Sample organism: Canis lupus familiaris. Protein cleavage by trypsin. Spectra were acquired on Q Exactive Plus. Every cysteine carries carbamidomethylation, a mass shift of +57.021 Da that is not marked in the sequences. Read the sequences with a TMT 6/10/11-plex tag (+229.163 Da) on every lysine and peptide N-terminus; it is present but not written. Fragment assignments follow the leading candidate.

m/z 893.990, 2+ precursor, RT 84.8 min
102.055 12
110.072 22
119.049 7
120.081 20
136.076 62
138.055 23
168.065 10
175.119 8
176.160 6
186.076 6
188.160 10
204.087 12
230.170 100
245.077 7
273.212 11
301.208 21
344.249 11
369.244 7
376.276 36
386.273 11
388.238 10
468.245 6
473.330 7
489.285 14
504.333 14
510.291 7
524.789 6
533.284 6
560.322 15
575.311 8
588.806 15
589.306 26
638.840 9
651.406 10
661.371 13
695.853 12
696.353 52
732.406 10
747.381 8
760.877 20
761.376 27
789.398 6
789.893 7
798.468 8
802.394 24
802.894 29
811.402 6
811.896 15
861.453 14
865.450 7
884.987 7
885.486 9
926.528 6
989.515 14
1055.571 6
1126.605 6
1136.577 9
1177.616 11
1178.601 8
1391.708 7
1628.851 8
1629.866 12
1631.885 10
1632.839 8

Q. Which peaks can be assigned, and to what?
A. intact tag 230.17 | y1 376.28 | b1 301.21 | immonium F 120.08 | b4 560.32 | y2 504.33 | b7 861.45 | b8 989.52 | b3 489.29 | b5 661.37 | immonium E 102.06 | a1 273.21 | y3 651.41 | b6 732.41 | b2 388.24 | precursor-H2O^2 iso1 885.49 | b9 1136.58 | y4 798.47 | precursor-H2O^2 884.99 | y5 926.53 | y6 1055.57 | y7 1126.61

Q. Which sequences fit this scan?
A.
* ASTATAEQFFQK, probability 0.99

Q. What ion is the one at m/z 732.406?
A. That peak, m/z 732.406, is b6: the first 6 residues (ASTATA), charge 1+.